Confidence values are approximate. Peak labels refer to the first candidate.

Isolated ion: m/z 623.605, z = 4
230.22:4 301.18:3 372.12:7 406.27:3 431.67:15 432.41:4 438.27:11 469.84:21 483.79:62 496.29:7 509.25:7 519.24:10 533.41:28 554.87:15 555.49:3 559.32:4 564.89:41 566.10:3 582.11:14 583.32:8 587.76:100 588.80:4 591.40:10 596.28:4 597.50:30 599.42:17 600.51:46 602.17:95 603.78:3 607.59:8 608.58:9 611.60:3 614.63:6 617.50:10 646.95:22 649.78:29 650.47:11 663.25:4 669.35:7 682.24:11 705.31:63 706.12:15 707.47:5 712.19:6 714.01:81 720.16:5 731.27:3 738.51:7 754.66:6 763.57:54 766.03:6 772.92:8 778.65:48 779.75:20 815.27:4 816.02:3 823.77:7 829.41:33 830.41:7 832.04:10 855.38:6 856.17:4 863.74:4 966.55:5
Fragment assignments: 301.18 [b1]; 372.12 [b2]; 483.79 [b7²⁺]; 533.41 [b8²⁺]; 564.89 [y5²⁺]; 597.50 [b9²⁺]; 600.51 [y6²⁺]; 608.58 [y11³⁺]; 646.95 [b10²⁺]; 669.35 [b5]; 682.24 [b11²⁺]; 714.01 [y8²⁺]; 763.57 [y9²⁺]; 829.41 [b6]; 830.41 [b6+i]; 832.04 [y10²⁺]; 966.55 [b7]
Putative peptide: [+229.1629]-AAPISC[+57.0215]HVQVAHEK[+229.1629]EK[+229.1629], probability 99%
Modifications: a TMT 6/10/11-plex tag on the N-terminus, carbamidomethylation on C6, a TMT 6/10/11-plex tag on K14 and a TMT 6/10/11-plex tag on K16; Monoisotopic mass: 2490.3985 Da; Bonds covered: 9 of 15; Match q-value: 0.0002; Species: Rattus norvegicus; Order taken from the database: P3-S5, H12-K16

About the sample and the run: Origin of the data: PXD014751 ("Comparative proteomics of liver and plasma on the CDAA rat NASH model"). Organism(s): Rattus norvegicus. Sample details: strain: Han Wistar (RjHan:WI); time: 12 weeks on diet; diet: CDAA and CSAA animals mixed in one TMT plex. Digestion: trypsin. Mass spectrometer: Orbitrap Fusion Lumos. Fragmentation method: CID. Fragment m/z values are accurate only to about 0.5.